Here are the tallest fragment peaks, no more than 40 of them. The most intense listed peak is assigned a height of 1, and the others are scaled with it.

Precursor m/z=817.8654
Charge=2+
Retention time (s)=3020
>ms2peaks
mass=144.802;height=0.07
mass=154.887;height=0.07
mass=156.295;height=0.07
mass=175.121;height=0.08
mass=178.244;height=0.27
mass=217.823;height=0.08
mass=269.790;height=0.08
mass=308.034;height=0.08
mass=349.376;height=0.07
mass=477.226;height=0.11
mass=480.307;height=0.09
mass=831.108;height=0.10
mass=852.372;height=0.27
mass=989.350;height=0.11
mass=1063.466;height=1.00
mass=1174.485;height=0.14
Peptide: VNTEQPNPDYAAC[Carbamidomethyl]R
Posterior probability: 0.90
Modifications: carbamidomethylation on C13
Formula: C67H103N21O25S
Calculated mass: 1633.7155 Da
Precursor mass error: +0.5 ppm
Intensity explained: 60%
Backbone bonds with an ion: 4 of 13
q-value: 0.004
Protein match: N-acyl-aliphatic-L-amino acid amidohydrolase (C10C5.3, Q17898)
Protein positions: 17-30
Precursor neutral mass: 1633.716 Da
Annotation:
175.121,y1
477.226,y4
852.372,y7
1063.466,y9
1174.485,y10-17

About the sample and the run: The sample was obtained from Caenorhabditis elegans. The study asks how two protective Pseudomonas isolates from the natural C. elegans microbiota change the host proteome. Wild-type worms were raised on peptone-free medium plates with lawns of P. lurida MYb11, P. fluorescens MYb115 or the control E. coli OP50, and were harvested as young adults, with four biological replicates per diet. Sample conditions: material: whole body; genotype: wild type; treatment: Escherichia coli OP50 (control); time: 12 h post L4 (young adult); medium: peptone-free medium plates. The protein sample was treated with trypsin for digestion. The spectra come from Orbitrap Fusion Lumos, and fragmentation was by HCD.